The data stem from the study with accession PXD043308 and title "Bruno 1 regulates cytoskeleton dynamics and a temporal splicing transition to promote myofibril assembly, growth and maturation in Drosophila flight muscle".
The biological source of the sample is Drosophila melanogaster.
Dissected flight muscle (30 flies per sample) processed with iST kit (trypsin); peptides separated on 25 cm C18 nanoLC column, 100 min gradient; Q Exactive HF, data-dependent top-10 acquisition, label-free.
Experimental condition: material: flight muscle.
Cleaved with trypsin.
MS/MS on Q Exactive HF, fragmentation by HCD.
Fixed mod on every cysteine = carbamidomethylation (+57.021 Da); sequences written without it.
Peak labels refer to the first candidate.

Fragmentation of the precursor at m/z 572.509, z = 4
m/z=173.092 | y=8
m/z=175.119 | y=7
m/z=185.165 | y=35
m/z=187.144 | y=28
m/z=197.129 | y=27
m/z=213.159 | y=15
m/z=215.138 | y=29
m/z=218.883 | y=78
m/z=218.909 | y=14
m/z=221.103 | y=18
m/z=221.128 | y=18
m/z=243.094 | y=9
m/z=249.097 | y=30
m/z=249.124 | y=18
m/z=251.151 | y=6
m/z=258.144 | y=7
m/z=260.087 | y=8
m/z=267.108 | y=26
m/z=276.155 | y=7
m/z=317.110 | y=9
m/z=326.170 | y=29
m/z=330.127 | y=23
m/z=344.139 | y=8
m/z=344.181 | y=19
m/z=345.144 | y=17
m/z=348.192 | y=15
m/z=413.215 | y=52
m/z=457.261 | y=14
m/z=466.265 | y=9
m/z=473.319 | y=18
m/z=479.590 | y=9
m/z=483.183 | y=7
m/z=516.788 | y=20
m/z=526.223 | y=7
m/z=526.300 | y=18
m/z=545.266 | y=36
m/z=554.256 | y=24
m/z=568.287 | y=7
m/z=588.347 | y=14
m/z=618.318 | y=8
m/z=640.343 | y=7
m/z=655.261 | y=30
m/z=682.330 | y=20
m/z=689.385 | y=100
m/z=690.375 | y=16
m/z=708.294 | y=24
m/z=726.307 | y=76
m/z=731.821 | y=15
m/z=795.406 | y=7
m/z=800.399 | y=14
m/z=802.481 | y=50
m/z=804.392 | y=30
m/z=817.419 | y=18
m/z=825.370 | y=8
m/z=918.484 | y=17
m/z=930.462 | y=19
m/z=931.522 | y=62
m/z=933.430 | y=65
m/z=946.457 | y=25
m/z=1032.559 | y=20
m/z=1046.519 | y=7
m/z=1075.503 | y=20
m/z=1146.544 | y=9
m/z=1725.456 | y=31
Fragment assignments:
  173.092 b2
  258.144 y2-H2O
  260.087 internal SGD
  276.155 y2
  317.110 internal GSGD
  330.127 internal EEA
  413.215 y3
  483.183 internal SHEE
  526.223 b5
  526.300 y4
  655.261 b6
  708.294 b7-H2O
  726.307 b7
  731.821 y13++
  800.399 y6-NH3
  817.419 y6
  825.370 b8
  946.457 y7
  1075.503 y8
  1146.544 y9
Best match: TASHEEAVGSGDAEEQYIHEK (firm, 99%)
PTMs: none | Chemical formula: C95H143N27O39 | Calculated mass: 2286.0036 Da | Matched intensity: 27% | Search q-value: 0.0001 | Protein: EG:BACN32G11.4 protein (Dmel\CG14787, Q9W591) | Position in protein: 84-104 | Observed mass: 2286.007 Da | Stretches of unproven order: T1-A2, S3-E5, G9-D12, Q16-Y17, E20-K21